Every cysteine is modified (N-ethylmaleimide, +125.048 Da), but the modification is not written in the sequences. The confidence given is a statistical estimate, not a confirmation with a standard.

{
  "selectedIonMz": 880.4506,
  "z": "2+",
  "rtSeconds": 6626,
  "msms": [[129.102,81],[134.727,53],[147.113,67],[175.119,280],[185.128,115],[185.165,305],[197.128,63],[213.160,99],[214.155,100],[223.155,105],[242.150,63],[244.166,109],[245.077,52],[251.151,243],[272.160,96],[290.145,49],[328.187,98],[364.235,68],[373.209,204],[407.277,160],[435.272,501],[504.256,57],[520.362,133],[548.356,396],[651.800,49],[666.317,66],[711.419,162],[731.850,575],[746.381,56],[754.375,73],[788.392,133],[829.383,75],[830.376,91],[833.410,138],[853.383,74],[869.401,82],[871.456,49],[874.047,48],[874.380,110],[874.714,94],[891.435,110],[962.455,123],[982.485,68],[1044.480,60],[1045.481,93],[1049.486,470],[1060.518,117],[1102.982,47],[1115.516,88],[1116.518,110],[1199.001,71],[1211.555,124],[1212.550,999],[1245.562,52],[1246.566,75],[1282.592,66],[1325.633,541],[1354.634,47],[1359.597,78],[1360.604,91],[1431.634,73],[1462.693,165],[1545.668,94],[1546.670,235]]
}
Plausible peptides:
1) ALIHLYSESSQQIDR, probability 99%
Molecular formula: C76H122N22O26
Precursor mass error: -1.9 ppm
Matched intensity: 60%
Protein: Lysophosphatidylcholine acyltransferase (LPCAT, Q0KHU5)
Matched peaks:
m/z 1212.550: y10
m/z 731.850: y12++
m/z 1325.633: y11
m/z 435.272: b4
m/z 1049.486: y9
m/z 548.356: b5
m/z 175.119: y1
m/z 251.151: int. IH
m/z 1462.693: y12
m/z 711.419: b6
m/z 407.277: a4
m/z 833.410: y7
m/z 788.392: y13++
m/z 520.362: a5
m/z 962.455: y8
m/z 185.128: b2
m/z 223.155: int. IH-CO
m/z 214.155: int. QI-CO
m/z 364.235: int. LIH
m/z 242.150: int. QI
m/z 746.381: y6
m/z 290.145: y2
m/z 871.456: p-H2O++

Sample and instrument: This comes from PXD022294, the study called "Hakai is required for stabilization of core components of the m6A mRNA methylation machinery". In terms of species, the sample is from Drosophila melanogaster. Sample details: strain: S2R+; material: cells; genotype: control knockdown (lacZ dsRNA). The proteins underwent trypsin digestion. Setup: Q Exactive Plus, HCD.